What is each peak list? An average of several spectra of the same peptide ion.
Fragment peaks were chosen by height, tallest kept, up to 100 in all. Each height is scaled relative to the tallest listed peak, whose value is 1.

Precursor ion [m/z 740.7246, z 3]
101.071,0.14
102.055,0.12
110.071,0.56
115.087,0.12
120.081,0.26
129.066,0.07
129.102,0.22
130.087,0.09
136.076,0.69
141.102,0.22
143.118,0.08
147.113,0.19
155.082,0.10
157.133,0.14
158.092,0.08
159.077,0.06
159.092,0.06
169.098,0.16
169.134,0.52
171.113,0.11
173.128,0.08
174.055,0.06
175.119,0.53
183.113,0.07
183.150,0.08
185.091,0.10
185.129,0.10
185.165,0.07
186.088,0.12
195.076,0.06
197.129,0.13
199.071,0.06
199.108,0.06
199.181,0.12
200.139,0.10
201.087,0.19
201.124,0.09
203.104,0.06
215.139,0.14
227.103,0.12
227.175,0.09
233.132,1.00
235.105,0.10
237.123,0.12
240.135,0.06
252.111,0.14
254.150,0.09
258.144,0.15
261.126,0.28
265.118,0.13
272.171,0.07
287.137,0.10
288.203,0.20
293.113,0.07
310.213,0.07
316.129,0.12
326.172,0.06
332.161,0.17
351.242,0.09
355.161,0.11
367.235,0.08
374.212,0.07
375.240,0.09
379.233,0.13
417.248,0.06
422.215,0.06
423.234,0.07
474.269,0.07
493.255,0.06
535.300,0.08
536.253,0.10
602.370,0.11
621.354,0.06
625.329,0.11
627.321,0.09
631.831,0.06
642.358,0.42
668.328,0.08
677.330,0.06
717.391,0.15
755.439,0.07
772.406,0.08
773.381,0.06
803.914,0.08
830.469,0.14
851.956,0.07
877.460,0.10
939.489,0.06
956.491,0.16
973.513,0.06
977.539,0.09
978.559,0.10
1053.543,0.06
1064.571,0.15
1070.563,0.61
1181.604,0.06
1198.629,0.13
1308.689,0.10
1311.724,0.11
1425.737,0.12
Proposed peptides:
1. M[Oxidation]IIGNIHNLQPWL[Dioxidation]PQELR 99%
Mods: oxidation on M1 and dioxidation on L13; Chemical formula: C99H158N28O28S; Calculated mass: 2219.1521 Da; Backbone bonds with an ion: 11 of 17; From protein: Toxin-antitoxin biofilm protein TabA (tabA, P0AF96); Organism: Escherichia coli
Ions assigned: 101.071 [imm Q], 102.055 [imm E], 110.071 [imm H], 158.092 [y(1)-NH3], 159.092 [imm W], 175.119 [y(1)], 197.129 [b(2)-CH4SO], 233.132 [a(2)], 261.126 [b(2)], 288.203 [y(2)], 310.213 [b(3)-CH4SO], 355.161 [internal-PQE], 367.235 [b(4)-CH4SO], 374.212 [b(3)], 417.248 [y(3)], 422.215 [internal-GNIH], 493.255 [internal-HNLQ], 625.329 [y(5)-NH3], 642.358 [y(5)], 956.491 [y(7)-NH3], 973.513 [y(7)], 1053.543 [y(8)-NH3], 1070.563 [y(8)], 1181.604 [y(9)-NH3], 1198.629 [y(9)], 1311.724 [y(10)], 1425.737 [y(11)]

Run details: Sample species: Escherichia coli. Fragmentation was done with HCD.